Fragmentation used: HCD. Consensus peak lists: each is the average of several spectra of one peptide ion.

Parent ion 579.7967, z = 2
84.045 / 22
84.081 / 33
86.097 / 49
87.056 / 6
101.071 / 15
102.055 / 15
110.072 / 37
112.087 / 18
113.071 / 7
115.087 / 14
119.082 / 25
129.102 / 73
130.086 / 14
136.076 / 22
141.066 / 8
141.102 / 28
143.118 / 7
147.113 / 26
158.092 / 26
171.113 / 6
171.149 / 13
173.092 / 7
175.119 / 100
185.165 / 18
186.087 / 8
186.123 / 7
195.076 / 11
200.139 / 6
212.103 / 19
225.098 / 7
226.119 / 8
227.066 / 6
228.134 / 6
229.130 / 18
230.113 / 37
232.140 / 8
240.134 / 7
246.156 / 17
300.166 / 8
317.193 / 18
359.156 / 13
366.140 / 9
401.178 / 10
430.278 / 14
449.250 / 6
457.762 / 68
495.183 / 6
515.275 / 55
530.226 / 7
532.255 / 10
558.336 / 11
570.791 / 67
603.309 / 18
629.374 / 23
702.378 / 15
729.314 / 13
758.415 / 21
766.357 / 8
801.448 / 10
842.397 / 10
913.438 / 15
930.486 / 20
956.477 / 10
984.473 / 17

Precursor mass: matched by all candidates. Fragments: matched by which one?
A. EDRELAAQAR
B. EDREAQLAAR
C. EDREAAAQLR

Option B, EDREAQLAAR.

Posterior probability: 0.99
Ion assignments:
84.045,Imm-E-H2O
86.097,Imm-L/I
101.071,Imm-Q
102.055,a1
112.087,Imm-R-NH3
158.092,y1-NH3
175.119,y1
227.066,b2-H2O
229.130,y2-NH3
246.156,y2
300.166,y3-NH3
317.193,y3
401.178,b3
430.278,y4
449.250,y8-NH3++
457.762,y8++
515.275,y9++
530.226,b4
558.336,y5
570.791,precursor-H2O++
629.374,y6
729.314,b6
758.415,y7
842.397,b7
913.438,b8
956.477,a9
984.473,b9